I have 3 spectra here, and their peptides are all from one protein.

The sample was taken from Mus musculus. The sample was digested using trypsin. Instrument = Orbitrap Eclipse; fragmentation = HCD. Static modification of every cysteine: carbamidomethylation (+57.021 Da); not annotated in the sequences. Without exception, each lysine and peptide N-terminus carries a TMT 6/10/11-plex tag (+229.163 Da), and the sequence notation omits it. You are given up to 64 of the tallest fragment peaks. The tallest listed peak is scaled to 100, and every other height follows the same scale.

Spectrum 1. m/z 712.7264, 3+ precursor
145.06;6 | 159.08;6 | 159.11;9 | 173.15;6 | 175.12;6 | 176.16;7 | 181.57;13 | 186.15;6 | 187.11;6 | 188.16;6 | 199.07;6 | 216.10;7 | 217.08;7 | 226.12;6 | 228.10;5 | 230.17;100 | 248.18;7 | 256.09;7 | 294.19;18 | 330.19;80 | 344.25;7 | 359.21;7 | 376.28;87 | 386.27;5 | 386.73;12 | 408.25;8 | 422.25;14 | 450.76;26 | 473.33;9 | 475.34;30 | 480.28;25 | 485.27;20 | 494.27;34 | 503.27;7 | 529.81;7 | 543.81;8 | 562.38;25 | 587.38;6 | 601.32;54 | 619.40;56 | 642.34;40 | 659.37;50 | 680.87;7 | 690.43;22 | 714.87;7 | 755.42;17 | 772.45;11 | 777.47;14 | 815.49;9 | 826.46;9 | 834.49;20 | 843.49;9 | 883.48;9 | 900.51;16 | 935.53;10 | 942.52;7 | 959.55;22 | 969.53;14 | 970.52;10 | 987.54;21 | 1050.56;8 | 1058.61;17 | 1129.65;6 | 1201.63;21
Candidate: RASDLAGSVDTGSAGSVK - 0.99
Identified fragments:
145.06;6 = int GS | 159.08;6 = int AS | 159.11;9 = int SV-28 | 173.15;6 = unknown | 175.12;6 = unknown | 176.16;7 = unknown | 181.57;13 = unknown | 186.15;6 = unknown | 187.11;6 = int SV | 188.16;6 = unknown | 199.07;6 = int DT-18 | 216.10;7 = int AGS | 217.08;7 = int DT | 226.12;6 = unknown | 228.10;5 = unknown | 230.17;100 = whole tag | 248.18;7 = unknown | 256.09;7 = unknown | 294.19;18 = unknown | 330.19;80 = b4^2 | 344.25;7 = unknown | 359.21;7 = unknown | 376.28;87 = y1 | 386.27;5 = b1 | 386.73;12 = b5^2 | 408.25;8 = unknown | 422.25;14 = b6^2 | 450.76;26 = b7^2 | 473.33;9 = unknown | 475.34;30 = y2 | 480.28;25 = unknown | 485.27;20 = b8-18^2 | 494.27;34 = b8^2 | 503.27;7 = unknown | 529.81;7 = unknown | 543.81;8 = b9^2 | 562.38;25 = y3 | 587.38;6 = unknown | 601.32;54 = b10^2 | 619.40;56 = y4 | 642.34;40 = b4-17 | 659.37;50 = b4 | 680.87;7 = unknown | 690.43;22 = y5 | 714.87;7 = b13-18^2 | 755.42;17 = b5-17 | 772.45;11 = b5 | 777.47;14 = y6 | 815.49;9 = a6 | 826.46;9 = b6-17 | 834.49;20 = y7 | 843.49;9 = b6 | 883.48;9 = b7-17 | 900.51;16 = b7 | 935.53;10 = y8 | 942.52;7 = unknown | 959.55;22 = a8 | 969.53;14 = b8-18 | 970.52;10 = b8-17 | 987.54;21 = b8 | 1050.56;8 = y9 | 1058.61;17 = unknown | 1129.65;6 = unknown | 1201.63;21 = b10

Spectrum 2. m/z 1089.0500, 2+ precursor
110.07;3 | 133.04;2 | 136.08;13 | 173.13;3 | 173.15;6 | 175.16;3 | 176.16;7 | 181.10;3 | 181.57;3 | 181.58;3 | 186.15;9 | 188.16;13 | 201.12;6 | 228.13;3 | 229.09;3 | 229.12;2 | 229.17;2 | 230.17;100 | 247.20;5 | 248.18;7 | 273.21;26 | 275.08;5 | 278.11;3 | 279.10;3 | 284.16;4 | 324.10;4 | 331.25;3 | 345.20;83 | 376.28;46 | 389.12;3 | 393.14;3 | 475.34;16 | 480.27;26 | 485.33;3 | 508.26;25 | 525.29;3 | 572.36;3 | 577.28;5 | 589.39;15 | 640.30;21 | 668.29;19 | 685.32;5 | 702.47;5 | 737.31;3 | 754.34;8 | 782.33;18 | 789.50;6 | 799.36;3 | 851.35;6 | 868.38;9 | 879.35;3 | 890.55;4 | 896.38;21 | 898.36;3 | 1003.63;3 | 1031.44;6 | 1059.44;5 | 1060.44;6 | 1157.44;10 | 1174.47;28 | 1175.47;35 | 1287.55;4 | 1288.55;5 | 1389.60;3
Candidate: DYCNNYDLTSLNVK - 0.99
Identified fragments:
110.07;3 = unknown | 133.04;2 = C(cam) immonium | 136.08;13 = Y immonium | 173.13;3 = int SL-28 | 173.15;6 = unknown | 175.16;3 = unknown | 176.16;7 = unknown | 181.10;3 = unknown | 181.57;3 = unknown | 181.58;3 = unknown | 186.15;9 = unknown | 188.16;13 = unknown | 201.12;6 = int SL | 228.13;3 = int LN | 229.09;3 = int NN | 229.12;2 = int DL | 229.17;2 = unknown | 230.17;100 = whole tag | 247.20;5 = unknown | 248.18;7 = unknown | 273.21;26 = unknown | 275.08;5 = int CN | 278.11;3 = int NY | 279.10;3 = int YD | 284.16;4 = unknown | 324.10;4 = int YC | 331.25;3 = unknown | 345.20;83 = b1 | 376.28;46 = y1 | 389.12;3 = int CNN | 393.14;3 = int NYD | 475.34;16 = y2 | 480.27;26 = a2 | 485.33;3 = unknown | 508.26;25 = b2 | 525.29;3 = unknown | 572.36;3 = y3-17 | 577.28;5 = unknown | 589.39;15 = y3 | 640.30;21 = a3 | 668.29;19 = b3 | 685.32;5 = unknown | 702.47;5 = y4 | 737.31;3 = unknown | 754.34;8 = a4 | 782.33;18 = b4 | 789.50;6 = y5 | 799.36;3 = unknown | 851.35;6 = unknown | 868.38;9 = a5 | 879.35;3 = b5-17 | 890.55;4 = y6 | 896.38;21 = b5 | 898.36;3 = unknown | 1003.63;3 = y7 | 1031.44;6 = a6 | 1059.44;5 = b6 | 1060.44;6 = b6 13C | 1157.44;10 = b7-17 | 1174.47;28 = b7 | 1175.47;35 = b7 13C | 1287.55;4 = b8 | 1288.55;5 = b8 13C | 1389.60;3 = unknown

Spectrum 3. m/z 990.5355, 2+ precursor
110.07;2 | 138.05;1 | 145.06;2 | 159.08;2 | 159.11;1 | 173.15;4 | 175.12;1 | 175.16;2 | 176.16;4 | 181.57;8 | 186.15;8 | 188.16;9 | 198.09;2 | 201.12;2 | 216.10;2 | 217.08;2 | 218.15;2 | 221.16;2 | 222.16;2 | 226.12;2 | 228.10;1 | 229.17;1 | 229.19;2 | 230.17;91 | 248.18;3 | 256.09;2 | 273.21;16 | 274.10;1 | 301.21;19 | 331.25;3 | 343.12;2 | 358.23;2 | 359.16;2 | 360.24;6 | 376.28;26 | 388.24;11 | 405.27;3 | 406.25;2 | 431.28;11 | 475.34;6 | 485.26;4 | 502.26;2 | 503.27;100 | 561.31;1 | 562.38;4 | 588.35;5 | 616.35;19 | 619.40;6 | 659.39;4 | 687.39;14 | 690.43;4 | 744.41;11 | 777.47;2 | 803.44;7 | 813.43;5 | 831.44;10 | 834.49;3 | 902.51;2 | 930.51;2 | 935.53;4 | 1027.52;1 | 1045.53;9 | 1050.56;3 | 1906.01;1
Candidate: ASDLAGSVDTGSAGSVK - 0.99
Identified fragments:
110.07;2 = unknown | 138.05;1 = unknown | 145.06;2 = int GS | 159.08;2 = int TG | 159.11;1 = unknown | 173.15;4 = unknown | 175.12;1 = unknown | 175.16;2 = unknown | 176.16;4 = unknown | 181.57;8 = unknown | 186.15;8 = unknown | 188.16;9 = unknown | 198.09;2 = int AGS-18 | 201.12;2 = unknown | 216.10;2 = int AGS | 217.08;2 = int DT | 218.15;2 = unknown | 221.16;2 = unknown | 222.16;2 = unknown | 226.12;2 = unknown | 228.10;1 = unknown | 229.17;1 = unknown | 229.19;2 = unknown | 230.17;91 = whole tag | 248.18;3 = unknown | 256.09;2 = int DTG-18 | 273.21;16 = a1 | 274.10;1 = int DTG | 301.21;19 = b1 | 331.25;3 = unknown | 343.12;2 = unknown | 358.23;2 = unknown | 359.16;2 = int GSVD | 360.24;6 = a2 | 376.28;26 = y1 | 388.24;11 = b2 | 405.27;3 = unknown | 406.25;2 = unknown | 431.28;11 = unknown | 475.34;6 = y2 | 485.26;4 = b3-18 | 502.26;2 = unknown | 503.27;100 = b3 | 561.31;1 = unknown | 562.38;4 = y3 | 588.35;5 = a4 | 616.35;19 = b4 | 619.40;6 = y4 | 659.39;4 = a5 | 687.39;14 = b5 | 690.43;4 = y5 | 744.41;11 = b6 | 777.47;2 = y6 | 803.44;7 = a7 | 813.43;5 = b7-18 | 831.44;10 = b7 | 834.49;3 = y7 | 902.51;2 = a8 | 930.51;2 = b8 | 935.53;4 = y8 | 1027.52;1 = b9-18 | 1045.53;9 = b9 | 1050.56;3 = y9 | 1906.01;1 = unknown

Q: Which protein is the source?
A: Caskin-1 (Caskin1, Q6P9K8).

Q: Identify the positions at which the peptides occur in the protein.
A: DYCNNYDLTSLNVK (291-304), RASDLAGSVDTGSAGSVK (987-1004), ASDLAGSVDTGSAGSVK (988-1004).

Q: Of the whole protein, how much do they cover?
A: Of the 1431 residues in the protein, the peptides cover 32, or 2%.